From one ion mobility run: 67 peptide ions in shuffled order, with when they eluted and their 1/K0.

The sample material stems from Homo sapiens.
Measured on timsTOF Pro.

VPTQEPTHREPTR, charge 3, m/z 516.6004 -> 1/K0 0.830, RT 15.5 min
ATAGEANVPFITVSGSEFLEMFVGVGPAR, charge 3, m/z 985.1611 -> 1/K0 1.149, RT 110.7 min
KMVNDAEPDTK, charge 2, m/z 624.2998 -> 1/K0 0.920, RT 15.8 min
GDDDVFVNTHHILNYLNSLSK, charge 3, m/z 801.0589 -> 1/K0 1.000, RT 84.3 min
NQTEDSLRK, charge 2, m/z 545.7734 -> 1/K0 0.857, RT 1.7 min
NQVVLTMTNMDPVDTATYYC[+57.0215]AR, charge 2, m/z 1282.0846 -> 1/K0 1.336, RT 77.9 min
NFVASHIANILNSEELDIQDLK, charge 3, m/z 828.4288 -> 1/K0 1.089, RT 90.3 min
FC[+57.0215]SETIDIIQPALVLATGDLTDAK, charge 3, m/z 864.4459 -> 1/K0 1.122, RT 105.4 min
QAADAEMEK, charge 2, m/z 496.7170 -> 1/K0 0.824, RT 12.6 min
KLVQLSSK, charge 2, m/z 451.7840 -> 1/K0 0.820, RT 17.1 min
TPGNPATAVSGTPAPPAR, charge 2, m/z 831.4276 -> 1/K0 1.109, RT 38.5 min
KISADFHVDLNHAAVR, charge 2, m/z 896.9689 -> 1/K0 1.157, RT 43.9 min
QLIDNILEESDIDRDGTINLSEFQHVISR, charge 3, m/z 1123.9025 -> 1/K0 1.137, RT 96.2 min
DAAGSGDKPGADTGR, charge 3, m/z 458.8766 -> 1/K0 0.765, RT 10.4 min
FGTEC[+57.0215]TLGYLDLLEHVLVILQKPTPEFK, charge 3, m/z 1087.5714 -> 1/K0 1.227, RT 110.9 min
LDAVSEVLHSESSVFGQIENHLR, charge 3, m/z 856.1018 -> 1/K0 1.097, RT 96.1 min
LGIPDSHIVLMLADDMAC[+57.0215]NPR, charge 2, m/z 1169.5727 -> 1/K0 1.289, RT 93.0 min
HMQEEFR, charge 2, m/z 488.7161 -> 1/K0 0.850, RT 15.9 min
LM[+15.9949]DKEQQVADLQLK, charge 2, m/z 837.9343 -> 1/K0 1.084, RT 40.2 min
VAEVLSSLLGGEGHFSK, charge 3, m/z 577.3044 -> 1/K0 0.922, RT 70.6 min
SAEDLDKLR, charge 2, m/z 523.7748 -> 1/K0 0.882, RT 27.7 min
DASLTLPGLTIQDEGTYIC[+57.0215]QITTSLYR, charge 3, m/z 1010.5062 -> 1/K0 1.095, RT 107.8 min
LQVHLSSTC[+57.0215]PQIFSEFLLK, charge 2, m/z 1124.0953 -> 1/K0 1.276, RT 87.7 min
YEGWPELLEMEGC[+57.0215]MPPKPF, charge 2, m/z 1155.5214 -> 1/K0 1.276, RT 101.2 min
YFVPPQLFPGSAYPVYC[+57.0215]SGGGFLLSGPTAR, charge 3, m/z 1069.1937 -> 1/K0 1.255, RT 103.5 min
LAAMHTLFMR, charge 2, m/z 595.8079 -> 1/K0 0.947, RT 50.8 min
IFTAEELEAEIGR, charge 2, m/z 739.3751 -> 1/K0 1.020, RT 73.8 min
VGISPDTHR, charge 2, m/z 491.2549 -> 1/K0 0.832, RT 18.4 min
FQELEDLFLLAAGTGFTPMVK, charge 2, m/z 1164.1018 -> 1/K0 1.308, RT 110.2 min
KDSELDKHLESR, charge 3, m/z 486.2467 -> 1/K0 0.794, RT 15.4 min
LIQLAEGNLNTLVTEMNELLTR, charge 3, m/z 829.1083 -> 1/K0 0.970, RT 110.2 min
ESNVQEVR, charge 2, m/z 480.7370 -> 1/K0 0.830, RT 12.8 min
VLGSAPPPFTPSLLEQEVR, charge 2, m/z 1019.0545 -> 1/K0 1.217, RT 82.8 min
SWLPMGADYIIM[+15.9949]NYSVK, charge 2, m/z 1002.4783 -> 1/K0 1.183, RT 92.4 min
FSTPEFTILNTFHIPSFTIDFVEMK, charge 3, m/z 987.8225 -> 1/K0 1.064, RT 110.0 min
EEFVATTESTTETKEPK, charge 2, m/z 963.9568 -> 1/K0 1.170, RT 33.2 min
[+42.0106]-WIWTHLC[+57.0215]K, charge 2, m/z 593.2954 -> 1/K0 0.913, RT 43.0 min
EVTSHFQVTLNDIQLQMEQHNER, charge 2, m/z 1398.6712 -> 1/K0 1.356, RT 66.7 min
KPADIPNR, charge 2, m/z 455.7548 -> 1/K0 0.819, RT 11.7 min
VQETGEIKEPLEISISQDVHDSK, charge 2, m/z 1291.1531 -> 1/K0 1.272, RT 54.5 min
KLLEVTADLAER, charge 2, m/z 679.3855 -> 1/K0 1.012, RT 48.8 min
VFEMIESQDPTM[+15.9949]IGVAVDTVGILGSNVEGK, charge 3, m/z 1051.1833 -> 1/K0 1.267, RT 107.0 min
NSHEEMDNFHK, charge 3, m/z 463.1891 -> 1/K0 0.758, RT 15.3 min
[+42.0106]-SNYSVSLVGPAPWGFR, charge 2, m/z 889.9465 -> 1/K0 1.167, RT 95.1 min
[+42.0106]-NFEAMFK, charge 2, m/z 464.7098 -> 1/K0 0.785, RT 42.5 min
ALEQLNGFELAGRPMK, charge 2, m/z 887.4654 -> 1/K0 1.200, RT 59.7 min
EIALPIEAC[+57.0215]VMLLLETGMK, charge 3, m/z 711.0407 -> 1/K0 0.978, RT 112.7 min
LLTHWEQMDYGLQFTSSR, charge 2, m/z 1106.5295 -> 1/K0 1.241, RT 71.6 min
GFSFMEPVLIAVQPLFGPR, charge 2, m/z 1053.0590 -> 1/K0 1.198, RT 111.3 min
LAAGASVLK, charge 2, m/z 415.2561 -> 1/K0 0.783, RT 31.6 min
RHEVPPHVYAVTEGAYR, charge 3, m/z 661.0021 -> 1/K0 0.868, RT 32.3 min
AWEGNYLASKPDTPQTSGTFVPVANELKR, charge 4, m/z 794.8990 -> 1/K0 0.997, RT 63.7 min
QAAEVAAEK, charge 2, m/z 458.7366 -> 1/K0 0.800, RT 8.4 min
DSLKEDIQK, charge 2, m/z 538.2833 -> 1/K0 0.866, RT 21.8 min
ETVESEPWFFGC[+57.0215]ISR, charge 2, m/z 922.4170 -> 1/K0 1.113, RT 82.1 min
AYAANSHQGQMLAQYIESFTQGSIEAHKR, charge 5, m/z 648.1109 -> 1/K0 0.920, RT 74.0 min
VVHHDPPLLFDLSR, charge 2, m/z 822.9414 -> 1/K0 1.085, RT 55.8 min
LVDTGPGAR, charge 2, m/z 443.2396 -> 1/K0 0.796, RT 19.7 min
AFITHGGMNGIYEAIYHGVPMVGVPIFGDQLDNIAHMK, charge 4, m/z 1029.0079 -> 1/K0 1.233, RT 101.7 min
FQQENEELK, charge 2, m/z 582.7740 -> 1/K0 0.905, RT 24.9 min
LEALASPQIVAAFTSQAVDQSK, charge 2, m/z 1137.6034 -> 1/K0 1.299, RT 88.8 min
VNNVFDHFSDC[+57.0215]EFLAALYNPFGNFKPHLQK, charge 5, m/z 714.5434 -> 1/K0 0.931, RT 98.2 min
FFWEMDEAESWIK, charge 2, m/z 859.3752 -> 1/K0 1.087, RT 95.2 min
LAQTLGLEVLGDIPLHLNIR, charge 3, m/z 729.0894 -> 1/K0 1.017, RT 101.0 min
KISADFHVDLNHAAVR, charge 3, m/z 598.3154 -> 1/K0 0.885, RT 43.8 min
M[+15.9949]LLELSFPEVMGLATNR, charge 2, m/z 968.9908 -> 1/K0 1.172, RT 100.4 min
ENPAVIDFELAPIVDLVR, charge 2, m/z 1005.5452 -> 1/K0 1.184, RT 106.8 min